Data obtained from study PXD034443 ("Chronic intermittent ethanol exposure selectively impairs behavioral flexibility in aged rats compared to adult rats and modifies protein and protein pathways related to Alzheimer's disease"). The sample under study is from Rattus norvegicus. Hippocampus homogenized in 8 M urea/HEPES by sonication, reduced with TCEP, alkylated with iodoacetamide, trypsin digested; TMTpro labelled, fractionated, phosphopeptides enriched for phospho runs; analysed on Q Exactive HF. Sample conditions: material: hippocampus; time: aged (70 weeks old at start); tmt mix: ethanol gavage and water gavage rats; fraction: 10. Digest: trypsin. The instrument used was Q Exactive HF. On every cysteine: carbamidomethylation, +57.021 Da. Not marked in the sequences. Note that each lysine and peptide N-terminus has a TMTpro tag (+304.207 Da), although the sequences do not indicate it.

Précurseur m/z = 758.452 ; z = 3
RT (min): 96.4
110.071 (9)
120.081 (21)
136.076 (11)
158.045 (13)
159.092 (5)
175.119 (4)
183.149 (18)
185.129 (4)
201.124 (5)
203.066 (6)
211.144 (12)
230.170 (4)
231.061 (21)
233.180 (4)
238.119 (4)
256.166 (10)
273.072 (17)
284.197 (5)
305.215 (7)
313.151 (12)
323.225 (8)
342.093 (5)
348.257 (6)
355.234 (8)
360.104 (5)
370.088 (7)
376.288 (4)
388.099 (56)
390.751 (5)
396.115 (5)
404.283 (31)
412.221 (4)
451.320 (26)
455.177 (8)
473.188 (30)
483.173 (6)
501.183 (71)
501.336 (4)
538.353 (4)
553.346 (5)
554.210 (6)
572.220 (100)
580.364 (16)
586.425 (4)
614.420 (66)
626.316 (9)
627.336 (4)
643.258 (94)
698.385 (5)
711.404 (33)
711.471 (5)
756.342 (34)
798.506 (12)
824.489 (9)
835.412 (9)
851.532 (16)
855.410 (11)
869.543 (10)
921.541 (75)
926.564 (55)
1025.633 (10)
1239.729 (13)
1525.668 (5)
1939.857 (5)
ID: VPLPSAGVVDIPIMEK
Assignment confidence: 0.99
PTMs: only the fixed ones
Formula: C92[13C]14H179N19[15N]4O28S
Calculated mass: 2272.3362 Da
Backbone bonds with an ion: 14 of 15
Protein match: Pseudouridylate synthase RPUSD4, mitochondrial (Rpusd4, Q4QQT0)
Order not fixed by the main ion series: V9-D10
Fragment annotation:
  256.17 internal GVV
  305.22 intact tag
  313.15 internal PSAG
  376.29 a1
  404.28 b1
  412.22 internal PSAGV
  451.32 y1
  501.34 b2
  580.36 y2
  586.43 a3
  614.42 b3
  711.40 y3
  711.47 b4
  798.51 b5
  824.49 y4
  851.53 b6-18
  869.54 b6
  921.54 y5
  926.56 b7
  1025.63 b8
  1239.73 b10